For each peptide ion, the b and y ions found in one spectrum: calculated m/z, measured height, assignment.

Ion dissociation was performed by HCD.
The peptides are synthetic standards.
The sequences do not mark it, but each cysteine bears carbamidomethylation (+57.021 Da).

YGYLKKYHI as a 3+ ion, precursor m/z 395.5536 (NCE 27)
132.102   0.07 <y1>
221.092   0.17 <b2>
269.161   0.12 <y2>
344.711   0.06 <y5^2+>
384.155   0.04 <b3>
401.253   0.13 <y6^2+>
432.224   0.09 <y3>
482.784   0.11 <y7^2+>
511.295   1.00 <y8^2+>
527.279   0.06 <b8^2+>
560.319   0.14 <y4>
688.414   0.18 <y5>
753.429   0.02 <b6>
801.498   0.09 <y6>

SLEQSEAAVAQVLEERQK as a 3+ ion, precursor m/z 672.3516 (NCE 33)
147.113   0.07 <y1>
201.123   1.00 <b2>
216.140   0.02 <y3^2+>
275.171   0.05 <y2>
330.166   0.23 <b3>
401.725   0.05 <y6^2+>
431.272   0.22 <y3>
451.259   0.03 <y7^2+>
458.225   0.16 <b4>
515.288   0.06 <y8^2+>
550.807   0.31 <y9^2+>
560.315   0.31 <y4>
600.341   0.28 <y10^2+>
635.859   0.38 <y11^2+>
671.378   0.57 <y12^2+>
689.358   0.43 <y5>
735.899   0.30 <y13^2+>
779.415   0.90 <y14^2+>
802.442   0.76 <y6>
816.373   0.03 <b8>
843.444   0.31 <y15^2+>
901.510   0.50 <y7>
907.966   0.49 <y16^2+>
1029.569   0.44 <y8>
1100.606   0.92 <y9>
1199.674   0.29 <y10>
1270.711   0.21 <y11>
1341.749   0.11 <y12>
1470.791   0.03 <y13>
1557.823   0.04 <y14>

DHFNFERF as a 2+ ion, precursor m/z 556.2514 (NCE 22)
166.086   0.10 <y1>
253.093   0.89 <b2>
322.187   0.05 <y2>
400.162   0.26 <b3>
451.230   0.04 <y3>
473.712   0.16 <b7^2+>
498.738   0.42 <y7^2+>
514.204   0.05 <b4>
598.298   0.10 <y4>
661.273   0.05 <b5>
712.341   0.44 <y5>
790.315   0.05 <b6>
859.410   1.00 <y6>

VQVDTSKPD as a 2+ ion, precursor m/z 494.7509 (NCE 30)
228.134   1.00 <b2>
231.098   0.27 <y2>
327.203   0.07 <b3>
359.193   0.09 <y3>
445.217   0.05 <y8^2+>
446.225   0.09 <y4>
543.277   0.02 <b5>
547.272   0.14 <y5>
662.299   0.36 <y6>
761.368   0.77 <y7>
889.426   0.04 <y8>

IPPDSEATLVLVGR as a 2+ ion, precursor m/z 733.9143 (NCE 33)
175.119   0.02 <y1>
211.144   0.08 <b2>
232.140   0.02 <y2>
331.209   0.02 <y3>
444.293   0.03 <y4>
543.361   0.03 <y5>
628.846   0.09 <y12^2+>
656.445   0.03 <y6>
677.372   1.00 <y13^2+>
757.493   0.04 <y7>
828.530   0.06 <y8>
957.573   0.02 <y9>
1044.605   0.07 <y10>
1159.632   0.04 <y11>
1256.684   0.32 <y12>

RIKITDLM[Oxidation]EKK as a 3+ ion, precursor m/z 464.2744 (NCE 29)
147.113   0.89 <y1>
256.189   0.44 <b4^2+>
270.192   0.22 <b2>
275.208   0.67 <y2>
306.713   0.22 <b5^2+>
332.689   0.44 <y5^2+>
364.227   0.67 <b6^2+>
398.287   1.00 <b3>
404.250   0.22 <y3>
420.769   0.22 <b7^2+>
440.726   0.33 <y7^2+>
511.371   0.56 <b4>
551.286   0.56 <y4>
558.808   0.56 <b9^2+>
622.855   0.67 <b10^2+>
664.370   0.56 <y5>
727.446   0.67 <b6>
779.397   0.67 <y6>
840.530   0.11 <b7>
880.444   0.44 <y7>
987.566   0.11 <b8>

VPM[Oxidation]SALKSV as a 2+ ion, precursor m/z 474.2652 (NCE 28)
118.086   0.02 <y1>
197.128   0.04 <b2>
205.118   0.12 <y2>
333.213   0.03 <y3>
376.205   0.02 <y7^2+>
415.726   0.10 <b8^2+>
424.731   1.00 <y8^2+>
502.233   0.02 <b5>
517.334   0.02 <y5>
604.366   0.06 <y6>
615.317   0.05 <b6>
743.412   0.03 <b7>
751.402   0.08 <y7>
848.455   0.06 <y8>

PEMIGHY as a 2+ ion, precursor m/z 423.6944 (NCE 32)
182.081   0.50 <y1>
227.103   0.95 <b2>
319.140   0.95 <y2>
333.157   0.09 <b6^2+>
358.143   0.35 <b3>
376.162   1.00 <y3>
471.227   0.08 <b4>
489.246   0.41 <y4>
528.249   0.11 <b5>
620.286   0.54 <y5>
665.308   0.03 <b6>
749.329   0.49 <y6>

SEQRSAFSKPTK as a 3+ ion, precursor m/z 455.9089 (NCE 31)
147.113   0.24 <y1>
217.082   0.26 <b2>
248.160   0.08 <y2>
251.124   0.02 <b4^2+>
280.674   0.06 <y5^2+>
294.640   0.05 <b5^2+>
330.159   0.05 <b6^2+>
345.140   0.02 <b3>
345.213   0.70 <y3>
354.208   0.13 <y6^2+>
403.693   0.01 <b7^2+>
433.243   0.02 <y8^2+>
473.308   0.10 <y4>
501.242   0.06 <b4>
511.293   0.13 <y9^2+>
559.783   0.02 <b10^2+>
560.340   0.32 <y5>
575.322   1.00 <y10^2+>
588.274   0.10 <b5>
610.307   0.03 <b11^2+>
639.844   0.31 <y11^2+>
659.311   0.35 <b6>
707.409   0.22 <y6>
806.379   0.13 <b7>
893.411   0.09 <b8>
1021.506   0.05 <b9>

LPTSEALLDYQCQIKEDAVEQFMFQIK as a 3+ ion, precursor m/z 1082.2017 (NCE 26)
147.113   0.60 <y1>
211.144   0.60 <b2>
260.197   0.40 <y2>
312.192   0.40 <b3>
388.255   0.20 <y3>
399.224   0.20 <b4>
528.266   0.60 <b5>
535.324   0.40 <y4>
599.304   1.00 <b6>
666.364   0.40 <y5>
712.388   0.80 <b7>
813.433   0.20 <y6>
940.499   0.40 <b9>
941.491   0.20 <y7>
1002.983   0.40 <b17^2+>
1007.492   0.40 <y16^2+>
1070.534   0.40 <y8>
1071.522   0.80 <y17^2+>
1153.053   0.80 <y18^2+>
1169.602   0.20 <y9>
1210.567   0.80 <y19^2+>
1240.639   0.20 <y10>
1267.109   0.40 <y20^2+>
1323.651   0.60 <y21^2+>
1359.169   0.40 <y22^2+>
1423.691   0.60 <y23^2+>
1467.207   0.20 <y24^2+>
1484.709   0.20 <y12>
1519.710   0.40 <b13>

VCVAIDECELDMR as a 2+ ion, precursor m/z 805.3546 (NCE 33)
175.119   0.23 <y1>
260.106   1.00 <b2>
306.159   0.71 <y2>
359.175   0.40 <b3>
421.186   0.07 <y3>
430.212   0.19 <b4>
534.270   0.10 <y4>
543.296   0.03 <b5>
663.313   0.04 <y5>
823.344   0.22 <y6>
952.386   0.34 <y7>
1067.413   0.78 <y8>
1180.497   0.51 <y9>
1251.534   0.71 <y10>
1350.603   0.43 <y11>

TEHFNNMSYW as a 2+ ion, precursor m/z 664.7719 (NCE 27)
205.097   1.00 <y1>
231.098   0.02 <b2>
368.160   0.68 <y2>
372.159   0.02 <b6^2+>
437.679   0.03 <b7^2+>
481.195   0.05 <b8^2+>
515.225   0.13 <b4>
562.727   0.01 <b9^2+>
629.268   0.10 <b5>
743.311   0.26 <b6>
874.351   0.39 <b7>
961.387   0.53 <y7>
1124.447   0.34 <b9>

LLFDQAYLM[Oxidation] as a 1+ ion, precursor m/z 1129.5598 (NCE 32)
166.053   0.85 <y1>
227.175   0.84 <b2>
279.137   0.92 <y2>
374.244   0.22 <b3>
442.201   0.30 <y3>
489.271   0.40 <b4>
513.238   0.15 <y4>
617.329   0.31 <b5>
688.366   1.00 <b6>
851.430   0.35 <b7>
964.514   0.12 <b8>